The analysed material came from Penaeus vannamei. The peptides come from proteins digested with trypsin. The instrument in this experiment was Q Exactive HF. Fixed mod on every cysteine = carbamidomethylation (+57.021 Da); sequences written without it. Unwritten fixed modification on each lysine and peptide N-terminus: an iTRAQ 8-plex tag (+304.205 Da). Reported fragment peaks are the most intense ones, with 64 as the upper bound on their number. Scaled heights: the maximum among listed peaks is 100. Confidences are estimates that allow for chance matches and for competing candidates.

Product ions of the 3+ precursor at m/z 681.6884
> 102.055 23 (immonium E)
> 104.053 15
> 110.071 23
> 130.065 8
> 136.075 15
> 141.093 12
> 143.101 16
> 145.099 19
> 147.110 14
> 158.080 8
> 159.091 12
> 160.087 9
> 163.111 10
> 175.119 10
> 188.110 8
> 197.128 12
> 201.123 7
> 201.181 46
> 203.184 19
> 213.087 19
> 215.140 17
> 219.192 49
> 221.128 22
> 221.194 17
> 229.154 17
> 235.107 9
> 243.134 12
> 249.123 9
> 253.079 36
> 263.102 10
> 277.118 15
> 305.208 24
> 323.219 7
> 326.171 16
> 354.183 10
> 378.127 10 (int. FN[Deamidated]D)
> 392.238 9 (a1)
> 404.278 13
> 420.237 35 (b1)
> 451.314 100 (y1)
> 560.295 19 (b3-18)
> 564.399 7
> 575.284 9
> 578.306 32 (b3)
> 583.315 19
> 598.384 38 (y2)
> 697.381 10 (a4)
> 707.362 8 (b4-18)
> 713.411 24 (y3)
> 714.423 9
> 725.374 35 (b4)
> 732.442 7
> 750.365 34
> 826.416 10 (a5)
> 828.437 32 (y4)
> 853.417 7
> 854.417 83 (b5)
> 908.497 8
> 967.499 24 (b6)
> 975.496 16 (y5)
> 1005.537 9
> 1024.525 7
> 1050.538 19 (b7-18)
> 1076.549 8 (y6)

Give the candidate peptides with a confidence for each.
* DGTFELTFN[Deamidated]DFK	99%

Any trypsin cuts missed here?
No.

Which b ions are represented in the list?
b1, b3, b4, b5 and b6.